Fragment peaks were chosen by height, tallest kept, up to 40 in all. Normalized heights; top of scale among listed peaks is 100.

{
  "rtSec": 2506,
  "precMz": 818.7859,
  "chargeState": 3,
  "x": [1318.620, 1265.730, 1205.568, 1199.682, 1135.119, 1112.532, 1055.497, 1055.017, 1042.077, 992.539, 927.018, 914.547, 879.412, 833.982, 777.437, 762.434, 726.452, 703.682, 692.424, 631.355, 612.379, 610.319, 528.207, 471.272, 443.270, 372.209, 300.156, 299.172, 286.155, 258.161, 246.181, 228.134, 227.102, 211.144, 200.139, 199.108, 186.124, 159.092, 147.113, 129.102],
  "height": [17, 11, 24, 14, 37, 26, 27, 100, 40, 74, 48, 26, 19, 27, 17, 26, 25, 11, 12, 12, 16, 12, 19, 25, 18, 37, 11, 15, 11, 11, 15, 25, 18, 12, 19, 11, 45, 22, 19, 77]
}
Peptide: GKWVMWLNTDDRLLPGALAAVK - 0.90
Theoretical neutral mass: 2453.3253 Da | Backbone bonds with an ion: 10 of 21 | Organism: Akkermansia muciniphila | Observed mass: 2453.336 Da | Order not fixed by the main ion series: G1-K2, N8-D10, D11-L14, P15-A20
Annotation:
m/z 129.102: y1-H2O
m/z 992.539: y18^2
m/z 927.018: y17^2
m/z 186.124: b2
m/z 1042.077: y19^2
m/z 1135.119: y20^2
m/z 833.982: y16^2
m/z 471.272: b4
m/z 726.452: y8
m/z 228.134: int(LN)
m/z 159.092: imm W
m/z 200.139: int(LN-CO)
m/z 147.113: y1
m/z 777.437: y15^2
m/z 612.379: y12^2
m/z 246.181: y2
m/z 211.144: int(LP)
m/z 258.161: int(WV-CO)
m/z 286.155: int(WV)

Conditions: Organism of origin: Akkermansia muciniphila ATCC BAA-835. Experimental condition: strain: MucT (ATCC BAA-835); material: cells; medium: basal medium; treatment: vehicle control; time: 12 h. Protein digestion was performed with trypsin. Fragmentation by HCD; spectra measured on Orbitrap Exploris 480.